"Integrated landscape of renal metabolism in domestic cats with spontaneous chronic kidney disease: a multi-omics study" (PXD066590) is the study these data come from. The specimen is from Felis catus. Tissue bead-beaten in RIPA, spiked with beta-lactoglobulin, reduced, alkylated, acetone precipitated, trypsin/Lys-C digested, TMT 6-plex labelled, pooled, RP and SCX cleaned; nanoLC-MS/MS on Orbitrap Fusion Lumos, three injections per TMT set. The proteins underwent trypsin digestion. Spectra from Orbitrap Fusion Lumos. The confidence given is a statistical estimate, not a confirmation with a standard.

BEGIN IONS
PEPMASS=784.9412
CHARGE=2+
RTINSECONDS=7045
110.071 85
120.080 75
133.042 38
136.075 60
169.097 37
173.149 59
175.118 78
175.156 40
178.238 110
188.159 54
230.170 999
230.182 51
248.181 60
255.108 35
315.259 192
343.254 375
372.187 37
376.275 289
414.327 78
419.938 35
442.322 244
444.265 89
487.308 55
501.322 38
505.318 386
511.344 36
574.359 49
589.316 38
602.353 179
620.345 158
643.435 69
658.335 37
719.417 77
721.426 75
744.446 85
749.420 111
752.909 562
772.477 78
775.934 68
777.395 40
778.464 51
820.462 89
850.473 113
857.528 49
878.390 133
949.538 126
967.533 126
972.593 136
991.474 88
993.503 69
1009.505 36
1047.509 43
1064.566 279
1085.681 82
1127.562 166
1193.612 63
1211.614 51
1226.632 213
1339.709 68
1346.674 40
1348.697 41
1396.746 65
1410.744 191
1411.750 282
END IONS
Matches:
1. (tmt)-LVC(cam)FTVDEK(tmt)	very high, 99%
Modifications: a TMT 6/10/11-plex tag on the N-terminus, carbamidomethylation on C3 and a TMT 6/10/11-plex tag on K9 | Molecular formula: C65[13C]8H119N13[15N]2O20S | Precursor mass error: -0.5 ppm | Matched intensity: 59% | Bond coverage: 8 of 8 | Source protein: Sarcosine dehydrogenase (SARDH, A0ABI7VTS0) | Position in protein: 895-903 | Organism: Felis catus | Residues the ladder does not order: none
What each peak is: {"376.275": "y1", "505.318": "y2", "620.345": "y3", "719.417": "y4", "820.462": "y5", "967.533": "y6", "1127.562": "y7", "1226.632": "y8", "343.254": "b1", "442.322": "b2", "602.353": "b3", "749.420": "b4", "850.473": "b5", "949.538": "b6", "1064.566": "b7", "1193.612": "b8", "487.308": "y2-H2O", "315.259": "a1", "414.327": "a2", "574.359": "a3", "721.426": "a4", "775.934": "parent-H2O^2", "120.080": "imm. F", "133.042": "imm. C(cam)", "230.170": "whole tag"}